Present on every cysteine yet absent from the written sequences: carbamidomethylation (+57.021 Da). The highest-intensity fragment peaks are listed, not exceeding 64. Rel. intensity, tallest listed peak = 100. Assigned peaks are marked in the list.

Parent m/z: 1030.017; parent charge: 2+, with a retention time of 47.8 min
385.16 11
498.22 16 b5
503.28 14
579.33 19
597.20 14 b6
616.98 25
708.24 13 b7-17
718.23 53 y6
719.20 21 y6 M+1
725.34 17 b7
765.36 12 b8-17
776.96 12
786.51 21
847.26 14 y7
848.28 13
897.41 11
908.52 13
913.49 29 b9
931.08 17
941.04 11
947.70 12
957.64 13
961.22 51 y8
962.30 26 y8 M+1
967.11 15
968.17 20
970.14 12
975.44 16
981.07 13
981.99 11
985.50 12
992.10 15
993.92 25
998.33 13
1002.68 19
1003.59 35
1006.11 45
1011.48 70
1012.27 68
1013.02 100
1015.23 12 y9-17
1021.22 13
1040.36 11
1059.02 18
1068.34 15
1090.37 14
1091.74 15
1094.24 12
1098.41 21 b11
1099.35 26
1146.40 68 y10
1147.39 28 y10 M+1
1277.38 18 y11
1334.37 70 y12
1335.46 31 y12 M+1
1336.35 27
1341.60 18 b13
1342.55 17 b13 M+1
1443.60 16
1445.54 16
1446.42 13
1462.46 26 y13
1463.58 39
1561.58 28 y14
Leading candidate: ILTAVVQGMNANETNNDVR (near certain, 99%)
Modifications: none
Formula: C84H143N27O31S
Monoisotopic mass: 2058.0164 Da
Cleavages seen: 8 of 18
Precursor neutral mass: 2058.019 Da
Order not fixed by the main ion series: I1-V5, N10-A11, T14-R19

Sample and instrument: Digested with trypsin. Note that fragmentation was by CID. Expect fragment mass errors of up to 0.5 m/z.